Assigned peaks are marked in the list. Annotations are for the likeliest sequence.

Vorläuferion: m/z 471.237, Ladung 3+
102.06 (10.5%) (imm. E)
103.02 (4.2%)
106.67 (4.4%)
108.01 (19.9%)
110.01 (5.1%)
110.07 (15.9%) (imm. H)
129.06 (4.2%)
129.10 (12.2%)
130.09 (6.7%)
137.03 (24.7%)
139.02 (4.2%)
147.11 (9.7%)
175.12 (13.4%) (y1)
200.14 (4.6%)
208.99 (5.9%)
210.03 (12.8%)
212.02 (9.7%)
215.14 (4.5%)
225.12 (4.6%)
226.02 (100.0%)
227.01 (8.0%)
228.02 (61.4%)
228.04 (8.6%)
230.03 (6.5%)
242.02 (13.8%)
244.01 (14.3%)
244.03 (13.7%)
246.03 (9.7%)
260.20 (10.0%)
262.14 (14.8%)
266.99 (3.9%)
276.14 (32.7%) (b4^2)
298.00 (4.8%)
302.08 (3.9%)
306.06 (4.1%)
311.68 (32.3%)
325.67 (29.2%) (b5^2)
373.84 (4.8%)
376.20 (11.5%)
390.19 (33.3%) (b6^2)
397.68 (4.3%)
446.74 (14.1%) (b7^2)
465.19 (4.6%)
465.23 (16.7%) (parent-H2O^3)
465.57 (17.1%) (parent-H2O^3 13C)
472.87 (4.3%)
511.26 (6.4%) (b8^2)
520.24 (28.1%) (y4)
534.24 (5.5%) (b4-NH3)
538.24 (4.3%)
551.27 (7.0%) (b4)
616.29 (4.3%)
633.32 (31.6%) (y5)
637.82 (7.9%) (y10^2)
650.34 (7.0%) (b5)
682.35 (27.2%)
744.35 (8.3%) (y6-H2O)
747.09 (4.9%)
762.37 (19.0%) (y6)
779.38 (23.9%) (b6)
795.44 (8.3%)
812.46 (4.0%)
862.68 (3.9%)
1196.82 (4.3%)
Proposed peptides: {"HRQEVELESER": "99%"}
Molecular formula: C57H94N20O22 | Calculated monoisotopic mass: 1410.6852 Da | Intensity explained: 38% | Stretches of unproven order: R2-E4, S9-E10

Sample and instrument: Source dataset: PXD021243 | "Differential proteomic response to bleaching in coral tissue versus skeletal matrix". Experimental condition: organism: Montipora capitata; material: skeletal matrix; treatment: non-bleached. The proteins underwent trypsin digestion. Fragmentation: HCD; instrument: Q Exactive.